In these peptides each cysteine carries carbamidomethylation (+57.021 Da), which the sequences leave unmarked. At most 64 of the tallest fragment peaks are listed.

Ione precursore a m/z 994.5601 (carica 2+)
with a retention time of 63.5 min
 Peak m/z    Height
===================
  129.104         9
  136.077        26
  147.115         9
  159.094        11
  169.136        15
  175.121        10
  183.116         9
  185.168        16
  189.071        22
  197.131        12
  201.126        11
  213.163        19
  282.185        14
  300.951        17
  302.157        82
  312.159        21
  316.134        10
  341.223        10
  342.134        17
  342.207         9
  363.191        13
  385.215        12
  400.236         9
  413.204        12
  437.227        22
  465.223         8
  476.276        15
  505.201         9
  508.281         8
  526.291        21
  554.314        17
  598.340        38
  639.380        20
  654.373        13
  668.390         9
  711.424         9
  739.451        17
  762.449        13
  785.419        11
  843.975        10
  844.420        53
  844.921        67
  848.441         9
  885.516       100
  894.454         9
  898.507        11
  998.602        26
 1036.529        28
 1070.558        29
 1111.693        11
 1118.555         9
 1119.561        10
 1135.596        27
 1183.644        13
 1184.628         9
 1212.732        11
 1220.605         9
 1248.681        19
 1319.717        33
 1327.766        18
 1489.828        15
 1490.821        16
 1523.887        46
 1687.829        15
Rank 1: MGLYPVDTLIPDQITLAK - 99%
Theoretical neutral mass: 1987.0700 Da; Cleavages seen: 9 of 17; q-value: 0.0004; From protein: GntR family transcriptional regulator (RAK27_00780, A0AAW9JU21); Location: 17-34; Precursor neutral mass: 1987.106 Da; Order taken from the database: M1-G2, P5-V6, P11-A17
Matched peaks:
885.516 → y(8)
302.157 → b(3)
1523.887 → y(14)
136.077 → imm Y
998.602 → y(9)
189.071 → b(2)
437.227 → a(4)
312.159 → int PVD
526.291 → int PVDTL
639.380 → int PVDTLI
1327.766 → y(12)
762.449 → y(14)++
1111.693 → y(10)
1212.732 → y(11)
201.126 → y(2)-NH3
843.975 → y(15)++
129.104 → y(1)-H2O
147.115 → y(1)
465.223 → b(4)

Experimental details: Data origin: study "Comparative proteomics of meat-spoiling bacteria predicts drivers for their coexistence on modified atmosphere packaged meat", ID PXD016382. Experimental condition: material: bacterial cells; medium: meat simulation medium; time: exponential growth phase. Digest: trypsin. Fragmentation by HCD; spectra measured on Q Exactive HF-X.